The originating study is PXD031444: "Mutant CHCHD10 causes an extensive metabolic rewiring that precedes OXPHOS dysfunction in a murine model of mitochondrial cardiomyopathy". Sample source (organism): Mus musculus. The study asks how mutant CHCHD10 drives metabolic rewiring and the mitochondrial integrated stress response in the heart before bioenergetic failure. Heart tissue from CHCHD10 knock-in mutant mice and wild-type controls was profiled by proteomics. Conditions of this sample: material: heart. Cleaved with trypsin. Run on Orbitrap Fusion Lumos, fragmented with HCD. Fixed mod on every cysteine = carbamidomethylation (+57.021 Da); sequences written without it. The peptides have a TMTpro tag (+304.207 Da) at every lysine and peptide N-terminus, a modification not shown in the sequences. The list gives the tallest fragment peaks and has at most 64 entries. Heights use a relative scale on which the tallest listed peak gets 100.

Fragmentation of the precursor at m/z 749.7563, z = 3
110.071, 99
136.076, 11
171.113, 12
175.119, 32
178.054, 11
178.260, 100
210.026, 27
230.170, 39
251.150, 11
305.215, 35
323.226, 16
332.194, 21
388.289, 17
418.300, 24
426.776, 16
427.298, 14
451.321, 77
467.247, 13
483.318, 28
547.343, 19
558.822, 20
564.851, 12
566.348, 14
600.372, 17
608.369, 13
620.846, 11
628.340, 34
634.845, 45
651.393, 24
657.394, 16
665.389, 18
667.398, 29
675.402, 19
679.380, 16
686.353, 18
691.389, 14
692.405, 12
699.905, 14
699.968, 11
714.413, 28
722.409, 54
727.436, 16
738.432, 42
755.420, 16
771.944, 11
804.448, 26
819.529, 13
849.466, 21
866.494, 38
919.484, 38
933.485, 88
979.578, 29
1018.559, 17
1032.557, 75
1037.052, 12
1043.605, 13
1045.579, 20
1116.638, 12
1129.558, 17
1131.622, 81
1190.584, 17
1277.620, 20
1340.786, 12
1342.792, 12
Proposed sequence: LEQEEVVHLQATDK
Confidence: secure, 99%
Lower-ranked matches: n/a
PTMs: only the fixed ones
Monoisotopic mass: 2246.2404 Da
Mass error: +3.0 ppm
Cleavages seen: 13 of 13
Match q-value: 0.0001
Annotation:
  451.321 y1
  566.348 y2
  667.398 y3
  738.432 y4
  866.494 y5
  979.578 y6
  1116.638 y7
  558.822 y7^2+
  722.409 y10^2+
  418.300 b1
  547.343 b2
  675.402 b3
  804.448 b4
  933.485 b5
  1032.557 b6
  1131.622 b7
  634.845 b8^2+
  691.389 b9^2+
  755.420 b10^2+
  849.466 y5-NH3
  657.394 b3-H2O
  251.150 internal-HL
  110.071 imm. H
  305.215 tag ion